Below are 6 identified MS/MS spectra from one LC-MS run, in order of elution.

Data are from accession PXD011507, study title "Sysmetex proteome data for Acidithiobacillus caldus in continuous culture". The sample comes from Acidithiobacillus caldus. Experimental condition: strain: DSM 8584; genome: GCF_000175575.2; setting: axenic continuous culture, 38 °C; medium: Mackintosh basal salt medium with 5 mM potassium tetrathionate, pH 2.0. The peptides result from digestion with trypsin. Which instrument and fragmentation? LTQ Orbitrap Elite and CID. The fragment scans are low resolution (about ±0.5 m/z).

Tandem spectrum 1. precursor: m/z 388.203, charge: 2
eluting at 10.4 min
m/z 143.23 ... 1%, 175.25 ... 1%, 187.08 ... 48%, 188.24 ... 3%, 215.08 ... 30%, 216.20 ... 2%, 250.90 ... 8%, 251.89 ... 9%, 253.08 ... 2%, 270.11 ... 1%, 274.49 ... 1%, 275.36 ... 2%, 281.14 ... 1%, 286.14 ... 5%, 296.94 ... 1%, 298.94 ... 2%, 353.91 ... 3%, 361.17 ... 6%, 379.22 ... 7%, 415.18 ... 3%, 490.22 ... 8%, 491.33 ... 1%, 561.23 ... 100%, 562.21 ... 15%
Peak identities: {"y(3) +GER": 361.17, "y(4) +E": 490.22, "y(5) +A": 561.23, "b(2) +TL": 215.08, "b(4) +AE": 415.18, "a(2)": 187.08, "precursor-H2O 2+": 379.22, "y(4) isotope": 491.33, "y(5) isotope": 562.21}
First choice: TLAEGER
Assignment confidence: 98%

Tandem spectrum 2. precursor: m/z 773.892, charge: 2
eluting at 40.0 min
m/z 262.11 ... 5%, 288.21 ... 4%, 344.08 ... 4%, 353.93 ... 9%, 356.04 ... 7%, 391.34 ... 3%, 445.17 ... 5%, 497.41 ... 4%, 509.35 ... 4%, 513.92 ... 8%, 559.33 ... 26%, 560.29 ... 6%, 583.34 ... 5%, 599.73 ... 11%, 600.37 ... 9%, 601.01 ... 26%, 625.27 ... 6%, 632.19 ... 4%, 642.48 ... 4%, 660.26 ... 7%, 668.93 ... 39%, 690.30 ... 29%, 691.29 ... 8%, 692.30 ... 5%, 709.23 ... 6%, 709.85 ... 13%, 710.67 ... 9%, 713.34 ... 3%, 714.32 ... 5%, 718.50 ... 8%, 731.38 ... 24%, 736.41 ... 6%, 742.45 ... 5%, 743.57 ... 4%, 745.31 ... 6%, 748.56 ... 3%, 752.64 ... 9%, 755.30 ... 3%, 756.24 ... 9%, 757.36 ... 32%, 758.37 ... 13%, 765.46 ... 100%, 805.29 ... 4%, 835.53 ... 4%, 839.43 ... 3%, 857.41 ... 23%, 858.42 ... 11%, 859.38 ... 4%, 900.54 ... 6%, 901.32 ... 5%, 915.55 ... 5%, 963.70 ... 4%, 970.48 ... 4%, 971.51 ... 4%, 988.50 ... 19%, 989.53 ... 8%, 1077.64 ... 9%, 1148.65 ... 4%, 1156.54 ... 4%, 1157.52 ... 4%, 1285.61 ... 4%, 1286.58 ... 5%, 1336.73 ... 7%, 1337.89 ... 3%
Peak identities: {"y(2) +SR": 262.11, "y(3) +E": 391.34, "y(6) +VAE": 690.30, "y(7) +D": 805.29, "y(12) 2+": 709.85, "b(3) +ELT": 344.08, "b(6) +RLE": 742.45, "b(7) +D": 857.41, "b(10) +VAE": 1156.54, "b(11) +E": 1285.61, "y(11)-H2O": 1286.58, "b(7)-H2O": 839.43, "y(6) isotope": 691.29, "b(7) isotope": 858.42}
First choice: ELTRLEDVAEESR
Assignment confidence: 99%

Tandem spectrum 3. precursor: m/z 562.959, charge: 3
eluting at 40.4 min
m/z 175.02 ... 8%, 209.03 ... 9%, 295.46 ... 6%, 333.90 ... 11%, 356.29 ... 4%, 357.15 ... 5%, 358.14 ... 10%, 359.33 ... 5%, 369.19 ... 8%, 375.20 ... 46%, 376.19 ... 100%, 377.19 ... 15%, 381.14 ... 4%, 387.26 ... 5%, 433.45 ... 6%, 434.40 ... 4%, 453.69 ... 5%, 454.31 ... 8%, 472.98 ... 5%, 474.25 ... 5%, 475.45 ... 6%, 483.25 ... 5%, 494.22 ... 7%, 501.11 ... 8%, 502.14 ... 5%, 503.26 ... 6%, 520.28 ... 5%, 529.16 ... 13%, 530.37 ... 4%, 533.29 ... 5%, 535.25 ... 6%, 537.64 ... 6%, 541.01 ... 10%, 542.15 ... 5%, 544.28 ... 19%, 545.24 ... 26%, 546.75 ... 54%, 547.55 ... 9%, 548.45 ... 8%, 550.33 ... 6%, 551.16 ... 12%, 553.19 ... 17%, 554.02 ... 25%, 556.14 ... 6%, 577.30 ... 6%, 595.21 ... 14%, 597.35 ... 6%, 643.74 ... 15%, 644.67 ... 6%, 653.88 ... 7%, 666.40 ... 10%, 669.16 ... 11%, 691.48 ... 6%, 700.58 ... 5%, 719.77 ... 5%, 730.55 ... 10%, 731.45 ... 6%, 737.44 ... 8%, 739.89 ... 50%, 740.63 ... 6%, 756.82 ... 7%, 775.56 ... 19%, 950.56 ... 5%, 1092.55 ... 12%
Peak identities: {"y(1) +R": 175.02, "y(4) +QLL": 529.16, "y(5) +H": 666.40, "y(5) 2+": 333.90, "y(6) +A": 737.44, "y(6) 2+": 369.19, "y(9) +PEE": 1092.55, "y(9) 2+": 546.75, "y(10) 2+ +T": 597.35, "y(11) 2+ +L": 653.88, "y(13) 2+ +GD": 739.89, "y(14) 2+ +A": 775.56, "b(2) +HA": 209.03, "b(4) +GD": 381.14, "b(5) +L": 494.22, "b(6) +T": 595.21, "b(12) 2+": 643.74, "b(14) 2+ +LL": 756.82, "b(6)-H2O": 577.30}
First choice: HAGDLTPEEAHQLLR
Assignment confidence: 99%

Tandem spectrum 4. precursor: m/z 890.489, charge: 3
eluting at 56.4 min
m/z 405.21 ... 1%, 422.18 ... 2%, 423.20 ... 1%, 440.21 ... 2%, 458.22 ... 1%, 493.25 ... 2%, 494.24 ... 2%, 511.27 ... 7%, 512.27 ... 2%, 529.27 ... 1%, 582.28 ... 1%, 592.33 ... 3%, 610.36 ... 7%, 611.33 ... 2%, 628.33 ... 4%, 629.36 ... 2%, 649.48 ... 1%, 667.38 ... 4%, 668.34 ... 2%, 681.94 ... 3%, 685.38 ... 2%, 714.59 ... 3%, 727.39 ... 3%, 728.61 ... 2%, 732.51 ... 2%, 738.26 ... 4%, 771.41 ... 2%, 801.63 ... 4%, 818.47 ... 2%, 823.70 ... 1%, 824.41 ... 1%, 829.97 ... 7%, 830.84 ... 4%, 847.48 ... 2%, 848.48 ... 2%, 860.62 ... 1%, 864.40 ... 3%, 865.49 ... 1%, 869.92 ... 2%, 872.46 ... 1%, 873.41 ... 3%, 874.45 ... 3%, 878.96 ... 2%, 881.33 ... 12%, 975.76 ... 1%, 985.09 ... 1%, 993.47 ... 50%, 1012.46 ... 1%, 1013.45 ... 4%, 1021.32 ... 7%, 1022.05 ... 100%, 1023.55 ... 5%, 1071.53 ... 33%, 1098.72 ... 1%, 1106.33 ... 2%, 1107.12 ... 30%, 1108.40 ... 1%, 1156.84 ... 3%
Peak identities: {"y(7)": 727.39, "y(8) +H": 864.40, "y(16) 2+": 801.63, "y(17) 2+ +G": 829.97, "b(7)": 628.33, "b(7)-H2O": 610.36, "b(8)-H2O": 667.38, "y(20) 2+ or b(11)-H2O": 993.47, "y(22) 2+ or b(23) 2+": 1071.53, "b(7)-H2O isotope": 611.33, "b(7) isotope": 629.36, "b(8)-H2O isotope": 668.34, "y(8) isotope": 865.49}
First choice: SLGTVAVGPQTGPDNLAAGVHPTALVAR
Assignment confidence: 90%

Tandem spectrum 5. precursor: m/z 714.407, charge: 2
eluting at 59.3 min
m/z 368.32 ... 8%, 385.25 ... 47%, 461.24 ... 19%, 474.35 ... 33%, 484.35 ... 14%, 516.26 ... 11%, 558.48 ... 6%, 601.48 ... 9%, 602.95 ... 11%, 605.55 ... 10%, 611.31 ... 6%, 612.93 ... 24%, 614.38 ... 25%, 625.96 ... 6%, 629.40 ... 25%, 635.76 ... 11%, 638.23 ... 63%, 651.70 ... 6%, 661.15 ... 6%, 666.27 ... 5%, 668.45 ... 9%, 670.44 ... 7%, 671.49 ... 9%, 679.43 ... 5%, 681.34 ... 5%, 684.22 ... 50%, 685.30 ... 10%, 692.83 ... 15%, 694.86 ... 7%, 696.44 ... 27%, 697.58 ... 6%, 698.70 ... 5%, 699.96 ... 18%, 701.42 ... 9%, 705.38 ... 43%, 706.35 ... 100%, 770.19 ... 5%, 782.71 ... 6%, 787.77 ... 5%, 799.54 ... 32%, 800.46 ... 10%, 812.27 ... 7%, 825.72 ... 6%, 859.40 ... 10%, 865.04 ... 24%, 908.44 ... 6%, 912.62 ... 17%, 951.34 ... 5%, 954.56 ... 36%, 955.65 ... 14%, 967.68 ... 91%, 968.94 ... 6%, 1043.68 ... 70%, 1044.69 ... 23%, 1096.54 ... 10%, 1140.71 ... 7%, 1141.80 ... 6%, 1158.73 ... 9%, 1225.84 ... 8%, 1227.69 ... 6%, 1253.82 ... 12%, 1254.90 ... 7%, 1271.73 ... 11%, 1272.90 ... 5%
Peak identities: {"y(4)": 474.35, "y(7) +PVE": 799.54, "y(8) +I": 912.62, "y(9) +M": 1043.68, "y(10) +D": 1158.73, "y(11) +L": 1271.73, "b(3) +RLD": 385.25, "b(4) +M": 516.26, "b(5) +I": 629.40, "b(8) +PVE": 954.56, "b(11) +SVL": 1253.82, "b(3)-NH3": 368.32, "b(5)-H2O": 611.31, "a(5)": 601.48, "precursor-H2O 2+": 705.38, "precursor-NH3 2+": 706.35, "y(7) isotope": 800.46, "b(8) isotope": 955.65, "y(9) isotope": 1044.69, "b(11) isotope": 1254.90, "y(11) isotope": 1272.90}
First choice: RLDMIPVESVLR
Assignment confidence: 99%

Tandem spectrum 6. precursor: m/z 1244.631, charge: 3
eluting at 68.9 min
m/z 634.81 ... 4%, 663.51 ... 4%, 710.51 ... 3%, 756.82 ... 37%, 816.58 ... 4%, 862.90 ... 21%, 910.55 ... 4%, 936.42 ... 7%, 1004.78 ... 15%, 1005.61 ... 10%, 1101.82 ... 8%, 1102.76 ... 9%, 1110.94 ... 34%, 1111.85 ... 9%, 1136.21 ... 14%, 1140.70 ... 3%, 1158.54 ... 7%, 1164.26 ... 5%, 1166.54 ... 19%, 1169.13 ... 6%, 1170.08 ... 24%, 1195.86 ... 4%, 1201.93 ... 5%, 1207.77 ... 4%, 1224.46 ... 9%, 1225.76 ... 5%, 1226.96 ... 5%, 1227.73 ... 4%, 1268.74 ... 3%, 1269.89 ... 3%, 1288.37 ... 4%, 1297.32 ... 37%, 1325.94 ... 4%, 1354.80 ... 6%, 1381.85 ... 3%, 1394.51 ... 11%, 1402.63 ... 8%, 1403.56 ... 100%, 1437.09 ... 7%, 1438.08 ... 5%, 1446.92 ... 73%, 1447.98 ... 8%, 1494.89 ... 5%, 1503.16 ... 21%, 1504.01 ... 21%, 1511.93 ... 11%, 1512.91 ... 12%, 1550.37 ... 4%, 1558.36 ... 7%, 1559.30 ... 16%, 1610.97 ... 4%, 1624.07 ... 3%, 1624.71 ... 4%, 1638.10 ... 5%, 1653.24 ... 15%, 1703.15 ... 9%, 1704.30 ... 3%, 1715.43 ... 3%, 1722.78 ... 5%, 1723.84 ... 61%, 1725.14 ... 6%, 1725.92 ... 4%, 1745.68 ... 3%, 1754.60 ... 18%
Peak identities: {"y(7)": 816.58, "y(11)": 1268.74, "y(12) +G": 1325.94, "y(12) 2+": 663.51, "y(13) +W": 1511.93, "y(13) 2+": 756.82, "y(15) +PD": 1723.84, "y(16) 2+ +F": 936.42, "y(17) 2+ +H": 1004.78, "y(24) 2+": 1402.63, "y(26) 2+ +LS": 1503.16, "y(28) 2+ +NQ": 1624.07, "y(30) 2+ +TG": 1703.15, "b(11)": 1140.70, "b(14) +MIQ": 1512.91, "b(16) +PD": 1725.14, "b(7)-H2O": 710.51, "b(9)-H2O": 910.55, "b(16) 2+ or y(15) 2+": 862.90, "y(11) isotope": 1269.89}
First choice: LITTGNQLSPDMIQPDHFPDWGPNIQKVEGDLR
Assignment confidence: 90%